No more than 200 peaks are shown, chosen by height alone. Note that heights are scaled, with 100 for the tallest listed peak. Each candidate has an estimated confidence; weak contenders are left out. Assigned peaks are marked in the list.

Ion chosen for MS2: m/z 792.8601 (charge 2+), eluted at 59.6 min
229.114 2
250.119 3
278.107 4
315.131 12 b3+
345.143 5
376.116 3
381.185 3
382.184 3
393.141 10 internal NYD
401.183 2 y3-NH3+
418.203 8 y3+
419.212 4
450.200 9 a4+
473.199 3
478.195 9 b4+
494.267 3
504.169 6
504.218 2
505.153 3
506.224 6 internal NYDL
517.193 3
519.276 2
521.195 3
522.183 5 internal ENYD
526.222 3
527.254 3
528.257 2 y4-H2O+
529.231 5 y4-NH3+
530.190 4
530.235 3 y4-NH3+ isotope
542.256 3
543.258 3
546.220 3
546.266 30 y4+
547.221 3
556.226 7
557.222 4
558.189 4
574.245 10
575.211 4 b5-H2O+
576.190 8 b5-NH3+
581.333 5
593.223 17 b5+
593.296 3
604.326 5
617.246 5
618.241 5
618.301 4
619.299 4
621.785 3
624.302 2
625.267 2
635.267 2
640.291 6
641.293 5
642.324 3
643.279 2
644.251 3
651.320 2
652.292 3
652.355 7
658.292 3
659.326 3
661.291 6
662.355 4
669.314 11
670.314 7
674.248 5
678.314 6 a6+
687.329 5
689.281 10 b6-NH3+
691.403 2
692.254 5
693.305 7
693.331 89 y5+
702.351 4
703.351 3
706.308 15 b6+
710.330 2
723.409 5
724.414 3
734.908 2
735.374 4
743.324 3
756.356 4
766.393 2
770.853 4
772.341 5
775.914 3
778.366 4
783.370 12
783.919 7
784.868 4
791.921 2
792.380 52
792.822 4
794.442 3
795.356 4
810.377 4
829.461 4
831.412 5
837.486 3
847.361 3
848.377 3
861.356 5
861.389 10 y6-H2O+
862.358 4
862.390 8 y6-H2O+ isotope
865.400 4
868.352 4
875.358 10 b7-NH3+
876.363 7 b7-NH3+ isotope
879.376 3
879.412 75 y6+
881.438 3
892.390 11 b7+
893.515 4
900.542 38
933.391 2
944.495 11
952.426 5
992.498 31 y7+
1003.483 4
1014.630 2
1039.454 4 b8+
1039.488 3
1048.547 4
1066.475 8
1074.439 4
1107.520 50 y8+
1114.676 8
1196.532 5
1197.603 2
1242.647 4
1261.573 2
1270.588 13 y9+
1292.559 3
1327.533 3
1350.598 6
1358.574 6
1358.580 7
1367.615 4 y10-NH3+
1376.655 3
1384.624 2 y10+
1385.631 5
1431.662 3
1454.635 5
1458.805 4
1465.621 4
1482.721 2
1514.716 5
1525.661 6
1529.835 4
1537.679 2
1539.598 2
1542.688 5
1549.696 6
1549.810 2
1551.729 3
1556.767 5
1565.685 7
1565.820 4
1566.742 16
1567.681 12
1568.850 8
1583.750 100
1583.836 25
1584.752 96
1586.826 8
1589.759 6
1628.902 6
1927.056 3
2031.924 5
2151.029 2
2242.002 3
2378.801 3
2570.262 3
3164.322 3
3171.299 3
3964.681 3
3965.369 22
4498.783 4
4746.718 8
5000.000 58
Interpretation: AENYDLWFQNER, confident
Elemental formula: C71H97N19O23 | Monoisotopic mass: 1583.7005 Da | Share of listed intensity explained: 32% | Measured neutral mass: 1583.706 Da

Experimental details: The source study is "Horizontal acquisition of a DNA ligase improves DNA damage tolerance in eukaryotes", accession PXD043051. Sample species: Adineta vaga. Conditions of this sample: material: whole animal soluble protein extract. Digestion was done with trypsin. Mass spectrometer: timsTOF Pro.